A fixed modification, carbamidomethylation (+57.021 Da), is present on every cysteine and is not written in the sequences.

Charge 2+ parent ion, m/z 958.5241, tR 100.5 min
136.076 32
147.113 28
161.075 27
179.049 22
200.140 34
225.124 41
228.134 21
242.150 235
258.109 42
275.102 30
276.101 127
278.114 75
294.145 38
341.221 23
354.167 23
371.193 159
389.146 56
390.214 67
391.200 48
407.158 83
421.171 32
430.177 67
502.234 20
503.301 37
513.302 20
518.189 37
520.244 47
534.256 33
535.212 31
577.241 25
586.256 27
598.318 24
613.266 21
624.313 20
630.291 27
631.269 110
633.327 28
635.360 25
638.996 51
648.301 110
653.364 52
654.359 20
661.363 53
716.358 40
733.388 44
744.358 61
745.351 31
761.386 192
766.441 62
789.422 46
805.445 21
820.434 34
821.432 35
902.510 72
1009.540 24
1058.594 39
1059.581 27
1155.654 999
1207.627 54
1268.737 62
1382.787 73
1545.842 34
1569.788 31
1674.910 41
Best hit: LQEYNIPGVIQSAIGWK - 99%
Theoretical neutral mass: 1915.0203 Da; Precursor mass error: +6.9 ppm; Intensity explained: 74%; Backbone bonds with an ion: 12 of 16; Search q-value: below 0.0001; Taxon: Mus musculus; Neutral mass: 1915.034 Da; Order not shown by the fragments: L1-Q2, G8-V9, S12-A13, G15-W16
Annotated peaks:
* 147.11 = y1+
* 390.21 = y3+
* 503.30 = y4+
* 661.36 = y6+
* 789.42 = y7+
* 902.51 = y8+
* 1058.59 = y10+
* 1155.65 = y11+
* 1268.74 = y12+
* 1382.79 = y13+
* 1545.84 = y14+
* 242.15 = b2+
* 371.19 = b3+
* 534.26 = b4+
* 648.30 = b5+
* 761.39 = b6+
* 225.12 = b2-NH3+
* 354.17 = b3-NH3+
* 630.29 = b5-H2O+
* 631.27 = b5-NH3+
* 744.36 = b6-NH3+
* 733.39 = a6+
* 200.14 = internal-NI-CO
* 228.13 = internal-NI
* 258.11 = internal-QE
* 278.11 = internal-YN
* 341.22 = internal-VIQ
* 389.15 = internal-EYN-H2O
* 391.20 = internal-YNI
* 407.16 = internal-EYN
* 421.17 = internal-QEY
* 520.24 = internal-EYNI
* 535.21 = internal-QEYN
* 136.08 = immonium Y

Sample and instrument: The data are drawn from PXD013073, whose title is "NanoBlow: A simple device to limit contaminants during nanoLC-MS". This one is from Mus musculus. The study tests a simple gas-curtain device (NanoBlow) that keeps contaminant ions out of the mass spectrometer inlet during nanoLC-MS. A mouse brain tryptic digest was injected repeatedly at two peptide loads to follow contaminant build-up and peptide identifications over many injections. Whole mouse brain lysed in SDC, reduced/alkylated, trypsin digested, HLB-SPE cleanup; Easy-nLC 1000 with 7 cm C18-AQ column, 12 or 120 min gradients, Q Exactive positive mode, top-15 DDA HCD. Recorded for this sample: material: brain tryptic digest; dose: 100 ng peptide injected. Protease used: trypsin. Instrument and fragmentation method: Q Exactive, HCD.